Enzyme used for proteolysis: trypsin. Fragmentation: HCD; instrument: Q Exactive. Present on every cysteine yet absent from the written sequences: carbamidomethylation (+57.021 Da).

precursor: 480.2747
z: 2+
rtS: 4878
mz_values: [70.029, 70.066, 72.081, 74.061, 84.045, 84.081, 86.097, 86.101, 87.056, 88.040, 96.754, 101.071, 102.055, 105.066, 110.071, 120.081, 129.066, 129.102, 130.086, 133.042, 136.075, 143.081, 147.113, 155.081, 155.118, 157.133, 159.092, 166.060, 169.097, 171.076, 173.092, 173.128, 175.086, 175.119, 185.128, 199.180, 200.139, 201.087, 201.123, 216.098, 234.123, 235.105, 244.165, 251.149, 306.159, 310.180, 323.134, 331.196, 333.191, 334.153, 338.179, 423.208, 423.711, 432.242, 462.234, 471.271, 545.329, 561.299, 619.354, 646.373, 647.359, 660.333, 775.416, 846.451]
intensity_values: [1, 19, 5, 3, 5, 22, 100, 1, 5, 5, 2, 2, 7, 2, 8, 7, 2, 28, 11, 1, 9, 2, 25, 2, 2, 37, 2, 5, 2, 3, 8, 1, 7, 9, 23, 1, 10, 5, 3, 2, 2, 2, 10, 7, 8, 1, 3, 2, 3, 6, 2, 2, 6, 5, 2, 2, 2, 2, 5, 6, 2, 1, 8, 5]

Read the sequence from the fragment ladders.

The 2+ precursor at m/z 480.2747 corresponds to a neutral mass of 958.535 Da.

Reading the y ions from the C-terminus, with water plus a proton (19.018) as the start:
y1 147.113: +128.095 = K
y2 244.165: +97.052 = P
y3 331.196: +87.031 = S
y4 432.242: +101.046 = T
y5 545.329: +113.087 = L/I
y6 646.373: +101.044 = T
y7 775.416: +129.043 = E
y8 846.451: +71.035 = A
Gap between the last y ion and the whole peptide (MH+): 113.09 = L/I

LAETLTSPK matches; calculated mass 958.534 Da. Telling L from I takes more than these masses.

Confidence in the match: very high, 99%
What each peak is: 70.07 = immonium P | 74.06 = immonium T | 84.05 = immonium E-H2O | 84.08 = immonium K-NH3 | 86.10 = immonium L/I | 102.06 = immonium E | 129.10 = y1-H2O | 130.09 = y1-NH3 | 147.11 = y1 | 157.13 = a2 | 173.09 = internal AE-CO | 185.13 = b2 | 201.09 = internal AE | 244.17 = y2 | 331.20 = y3 | 432.24 = y4 | 471.27 = precursor-H2O 2+ | 545.33 = y5 | 646.37 = y6 | 775.42 = y7 | 846.45 = y8